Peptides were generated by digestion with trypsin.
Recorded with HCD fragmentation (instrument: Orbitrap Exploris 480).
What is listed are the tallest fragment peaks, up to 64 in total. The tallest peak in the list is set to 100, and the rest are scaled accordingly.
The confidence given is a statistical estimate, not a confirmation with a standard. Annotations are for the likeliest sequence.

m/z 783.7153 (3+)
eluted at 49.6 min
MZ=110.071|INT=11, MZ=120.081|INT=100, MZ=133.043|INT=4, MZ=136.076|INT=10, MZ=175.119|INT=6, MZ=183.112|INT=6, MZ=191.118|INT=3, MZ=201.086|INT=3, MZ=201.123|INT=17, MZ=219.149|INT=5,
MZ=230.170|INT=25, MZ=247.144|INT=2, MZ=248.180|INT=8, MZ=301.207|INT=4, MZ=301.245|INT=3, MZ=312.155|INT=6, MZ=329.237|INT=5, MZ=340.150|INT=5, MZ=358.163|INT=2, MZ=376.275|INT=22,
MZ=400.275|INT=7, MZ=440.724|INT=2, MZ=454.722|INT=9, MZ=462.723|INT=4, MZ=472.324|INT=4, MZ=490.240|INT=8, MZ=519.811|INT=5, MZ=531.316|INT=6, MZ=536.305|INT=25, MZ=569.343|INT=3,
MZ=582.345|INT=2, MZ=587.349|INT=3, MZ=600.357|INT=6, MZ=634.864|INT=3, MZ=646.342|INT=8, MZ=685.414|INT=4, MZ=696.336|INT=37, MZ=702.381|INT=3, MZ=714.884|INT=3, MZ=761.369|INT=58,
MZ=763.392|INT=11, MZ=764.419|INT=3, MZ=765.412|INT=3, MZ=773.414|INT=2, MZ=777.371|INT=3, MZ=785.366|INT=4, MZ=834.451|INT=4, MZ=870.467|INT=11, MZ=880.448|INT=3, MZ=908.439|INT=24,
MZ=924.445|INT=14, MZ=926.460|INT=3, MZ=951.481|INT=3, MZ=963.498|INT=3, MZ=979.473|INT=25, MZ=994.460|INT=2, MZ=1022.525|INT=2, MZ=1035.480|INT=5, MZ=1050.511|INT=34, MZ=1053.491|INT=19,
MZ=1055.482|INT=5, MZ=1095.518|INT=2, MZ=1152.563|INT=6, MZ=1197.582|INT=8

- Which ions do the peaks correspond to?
  376.275 = y1, 536.305 = y2, 696.336 = y3, 924.445 = y4, 462.723 = y4 2+, 1053.491 = y5, 1152.563 = y6, 301.207 = b1, 400.275 = b2, 531.316 = b3, 646.342 = b4, 761.369 = b5, 908.439 = b6, 979.473 = b7, 1050.511 = b8, 1197.582 = b9, 1035.480 = y5-H2O, 880.448 = a6, 951.481 = a7, 219.149 = int FV-CO, 247.144 = int FV, 340.150 = int EK[Succinyl]-H2O, 358.163 = int EK[Succinyl], 120.081 = imm. F, 133.043 = imm. C(cam), 230.170 = whole tag

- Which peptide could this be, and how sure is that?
  [TMT6plex]-AVMDDFAAFVEK[Succinyl]C[Carbamidomethyl]C[Carbamidomethyl]K[TMT6plex] (0.90)

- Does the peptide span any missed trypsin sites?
  None were missed.

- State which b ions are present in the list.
  b1, b2, b3, b4, b5, b6, b7, b8 and b9.

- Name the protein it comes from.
  Albumin (ALB, P02768), residues 570 to 584.